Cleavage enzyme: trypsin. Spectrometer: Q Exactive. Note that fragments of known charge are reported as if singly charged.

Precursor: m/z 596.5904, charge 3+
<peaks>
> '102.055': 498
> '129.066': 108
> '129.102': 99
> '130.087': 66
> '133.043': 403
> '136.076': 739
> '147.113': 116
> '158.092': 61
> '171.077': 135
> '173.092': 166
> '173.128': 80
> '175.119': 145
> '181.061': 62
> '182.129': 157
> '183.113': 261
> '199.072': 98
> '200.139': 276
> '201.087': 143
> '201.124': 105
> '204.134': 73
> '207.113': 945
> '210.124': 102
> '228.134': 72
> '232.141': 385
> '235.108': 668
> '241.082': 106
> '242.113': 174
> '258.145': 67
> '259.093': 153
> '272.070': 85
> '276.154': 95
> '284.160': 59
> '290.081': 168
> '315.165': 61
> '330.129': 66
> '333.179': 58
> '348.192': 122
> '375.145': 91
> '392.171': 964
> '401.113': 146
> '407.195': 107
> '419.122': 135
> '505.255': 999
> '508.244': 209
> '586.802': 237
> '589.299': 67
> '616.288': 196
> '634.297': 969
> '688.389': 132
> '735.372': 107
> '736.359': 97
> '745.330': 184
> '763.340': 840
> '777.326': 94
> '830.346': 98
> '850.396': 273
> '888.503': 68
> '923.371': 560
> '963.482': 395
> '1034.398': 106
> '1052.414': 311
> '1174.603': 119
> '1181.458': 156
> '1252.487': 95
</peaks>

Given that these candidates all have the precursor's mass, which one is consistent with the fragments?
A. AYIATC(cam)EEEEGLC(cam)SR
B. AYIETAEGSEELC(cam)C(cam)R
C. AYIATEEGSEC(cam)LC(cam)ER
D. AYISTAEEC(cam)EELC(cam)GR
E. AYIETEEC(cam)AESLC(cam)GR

Answer D: AYISTAEEC(cam)EELC(cam)GR. Match counts for b and y ions: 4 for A, 4 for B, 4 for C, 13 for D and 7 for E.

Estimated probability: 0.99
Fragment assignments:
* 102.055 = immonium E
* 133.043 = immonium C(cam)
* 136.076 = immonium Y
* 158.092 = y1-NH3+
* 173.092 = TA internal
* 173.128 = IS-CO internal
* 175.119 = y1+
* 183.113 = IS-H2O internal
* 201.087 = AE internal
* 201.124 = IS internal
* 207.113 = a2+
* 232.141 = y2+
* 235.108 = b2+
* 241.082 = EE-H2O internal
* 259.093 = EE internal
* 272.070 = EC(cam)-H2O internal
* 290.081 = EC(cam) internal
* 330.129 = AEE internal
* 348.192 = b3+
* 375.145 = y3-NH3+
* 392.171 = y3+
* 401.113 = EEC(cam)-H2O internal
* 419.122 = EEC(cam) internal
* 505.255 = y4+
* 589.299 = b6-H2O+
* 616.288 = y5-H2O+
* 634.297 = y5+
* 745.330 = y6-H2O+
* 763.340 = y6+
* 777.326 = y13++
* 923.371 = y7+
* 1034.398 = y8-H2O+
* 1052.414 = y8+
* 1181.458 = y9+
* 1252.487 = y10+